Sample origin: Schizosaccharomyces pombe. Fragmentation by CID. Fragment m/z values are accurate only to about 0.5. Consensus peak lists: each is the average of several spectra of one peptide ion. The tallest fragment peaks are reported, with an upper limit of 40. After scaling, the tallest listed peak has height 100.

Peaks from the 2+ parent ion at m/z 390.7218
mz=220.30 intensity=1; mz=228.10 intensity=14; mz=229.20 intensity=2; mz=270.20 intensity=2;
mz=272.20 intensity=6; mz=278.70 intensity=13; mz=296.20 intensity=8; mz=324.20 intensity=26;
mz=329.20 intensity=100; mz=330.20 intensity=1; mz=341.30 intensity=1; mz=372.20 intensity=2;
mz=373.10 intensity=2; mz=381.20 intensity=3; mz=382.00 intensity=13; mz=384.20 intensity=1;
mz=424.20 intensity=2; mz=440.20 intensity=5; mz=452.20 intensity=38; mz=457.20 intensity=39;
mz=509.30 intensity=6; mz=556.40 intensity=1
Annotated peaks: 272.20 [y2 +PR], 329.20 [y3 +G], 457.20 [y4 +Q], 278.70 [y5++ +V], 324.20 [b3 +Q(-17.03)LV], 452.20 [b4 +Q], 509.30 [b5 +G], 440.20 [y4-NH3], 296.20 [a3], 382.00 [precursor-H2O++]
Sequence: Q(-17.03)LVQGPR (confidence 0.99)
Share of listed intensity explained: 89%; Cleavages seen: 4 of 6; Protein: Small ribosomal subunit protein eS27 (rps27, O74330); Protein positions: 23-29; Order taken from the database: Q1-L2, P6-R7